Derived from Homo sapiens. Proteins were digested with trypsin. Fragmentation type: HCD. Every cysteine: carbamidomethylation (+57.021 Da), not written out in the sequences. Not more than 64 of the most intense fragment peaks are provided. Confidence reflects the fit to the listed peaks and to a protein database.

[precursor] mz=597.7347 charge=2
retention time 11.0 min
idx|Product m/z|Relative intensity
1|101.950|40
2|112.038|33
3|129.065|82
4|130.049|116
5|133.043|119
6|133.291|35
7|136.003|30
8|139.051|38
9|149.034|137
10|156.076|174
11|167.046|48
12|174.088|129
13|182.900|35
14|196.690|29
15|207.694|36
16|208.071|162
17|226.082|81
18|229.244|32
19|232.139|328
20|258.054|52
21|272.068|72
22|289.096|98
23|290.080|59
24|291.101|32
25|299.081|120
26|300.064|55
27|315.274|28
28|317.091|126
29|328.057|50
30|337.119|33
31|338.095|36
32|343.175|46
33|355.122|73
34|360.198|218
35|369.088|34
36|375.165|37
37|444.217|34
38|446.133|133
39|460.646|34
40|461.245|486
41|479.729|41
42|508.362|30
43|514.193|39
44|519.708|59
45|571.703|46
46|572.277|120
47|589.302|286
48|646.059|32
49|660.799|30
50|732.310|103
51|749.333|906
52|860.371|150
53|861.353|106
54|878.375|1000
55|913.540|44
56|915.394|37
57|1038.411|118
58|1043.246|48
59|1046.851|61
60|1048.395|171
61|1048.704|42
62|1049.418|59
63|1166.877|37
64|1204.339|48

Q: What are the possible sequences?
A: (+42.01)-NCECQTQGR (0.99)

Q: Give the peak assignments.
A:
m/z 129.065: a1
m/z 133.043: C(cam) immonium
m/z 232.139: y2
m/z 272.068: internal CE-H2O
m/z 289.096: a2
m/z 290.080: internal CE
m/z 299.081: b2-H2O
m/z 300.064: b2-NH3
m/z 317.091: b2
m/z 343.175: y3-NH3
m/z 360.198: y3
m/z 444.217: y4-NH3
m/z 446.133: b3
m/z 461.245: y4
m/z 519.708: y8^2
m/z 572.277: y5-NH3
m/z 589.302: y5
m/z 732.310: y6-NH3
m/z 749.333: y6
m/z 860.371: y7-H2O
m/z 861.353: y7-NH3
m/z 878.375: y7
m/z 1038.411: y8

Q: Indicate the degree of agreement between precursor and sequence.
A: Using the theoretical m/z of 597.7350, one obtains an error of -0.4 ppm.

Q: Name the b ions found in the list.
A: b2 and b3.

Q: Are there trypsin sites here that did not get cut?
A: No missed cleavages.